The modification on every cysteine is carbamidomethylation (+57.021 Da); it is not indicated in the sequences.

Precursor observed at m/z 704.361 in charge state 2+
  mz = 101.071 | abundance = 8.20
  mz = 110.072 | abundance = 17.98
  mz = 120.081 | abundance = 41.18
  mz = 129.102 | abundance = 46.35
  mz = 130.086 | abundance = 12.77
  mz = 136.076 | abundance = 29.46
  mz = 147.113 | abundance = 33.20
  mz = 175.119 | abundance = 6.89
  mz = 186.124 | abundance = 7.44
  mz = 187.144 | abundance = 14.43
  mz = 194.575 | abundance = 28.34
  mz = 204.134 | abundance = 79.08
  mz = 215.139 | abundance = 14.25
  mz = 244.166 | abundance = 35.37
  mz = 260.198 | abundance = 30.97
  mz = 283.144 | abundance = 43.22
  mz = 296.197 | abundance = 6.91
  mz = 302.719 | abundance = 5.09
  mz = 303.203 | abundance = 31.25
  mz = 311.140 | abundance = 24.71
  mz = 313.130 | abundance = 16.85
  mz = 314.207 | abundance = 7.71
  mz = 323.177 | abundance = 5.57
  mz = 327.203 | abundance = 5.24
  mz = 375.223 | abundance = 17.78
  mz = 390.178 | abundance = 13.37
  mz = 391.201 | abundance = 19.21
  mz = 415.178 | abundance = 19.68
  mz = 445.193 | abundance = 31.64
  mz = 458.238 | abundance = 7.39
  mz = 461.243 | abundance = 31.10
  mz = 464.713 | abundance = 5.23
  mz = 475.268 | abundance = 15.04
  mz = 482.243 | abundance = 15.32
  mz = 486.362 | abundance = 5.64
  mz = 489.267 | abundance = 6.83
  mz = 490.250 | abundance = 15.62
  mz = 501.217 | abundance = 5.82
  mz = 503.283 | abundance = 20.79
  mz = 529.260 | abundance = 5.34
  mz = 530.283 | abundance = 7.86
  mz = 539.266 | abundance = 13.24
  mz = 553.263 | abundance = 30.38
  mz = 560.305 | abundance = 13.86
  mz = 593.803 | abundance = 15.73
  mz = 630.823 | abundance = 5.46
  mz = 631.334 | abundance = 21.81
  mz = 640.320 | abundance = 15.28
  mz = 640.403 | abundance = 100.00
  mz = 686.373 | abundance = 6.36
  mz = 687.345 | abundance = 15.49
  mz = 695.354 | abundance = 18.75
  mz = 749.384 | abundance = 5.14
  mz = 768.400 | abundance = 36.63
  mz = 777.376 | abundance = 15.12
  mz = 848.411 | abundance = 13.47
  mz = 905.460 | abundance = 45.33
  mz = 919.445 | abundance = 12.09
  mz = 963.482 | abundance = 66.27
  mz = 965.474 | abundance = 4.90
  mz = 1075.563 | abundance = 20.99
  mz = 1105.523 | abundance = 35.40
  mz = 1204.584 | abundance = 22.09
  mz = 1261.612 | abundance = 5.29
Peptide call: FGQGIHHAAGQ[Deamidated]VGK, 99%
Bond coverage: 11 of 13
Source protein: Suprabasin (SBSN, Q6UWP8)
Protein's organism: Homo sapiens
Neutral mass: 1406.707 Da
Ion assignments:
y1 +K: 147.113
y2 +G: 204.134
y3 +V: 303.203
y5 +GQ[Deamidated]: 489.267
y6 +A: 560.305
y8 +HA: 768.400
y9 +H: 905.460
y11 +GI: 1075.563
y13(2+) +GQ: 630.823
b4: 390.178
b6 +IH: 640.320
b7 +H: 777.376
b8 +A: 848.411
b9 +A: 919.445
b11 +GQ[Deamidated]: 1105.523
b11(2+): 553.263
b12 +V: 1204.584
b13 +G: 1261.612
y1-H2O: 129.102
y1-NH3: 130.086
y2-H2O: 186.124
a7: 749.384
p-H2O(2+): 695.354
immonium Q: 101.071
immonium H: 110.072
immonium F: 120.081

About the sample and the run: organism=Homo sapiens. Experimental condition: material: saliva; clinical group: healthy; fraction: 7. Enzyme: trypsin. Fragmentation mode: HCD.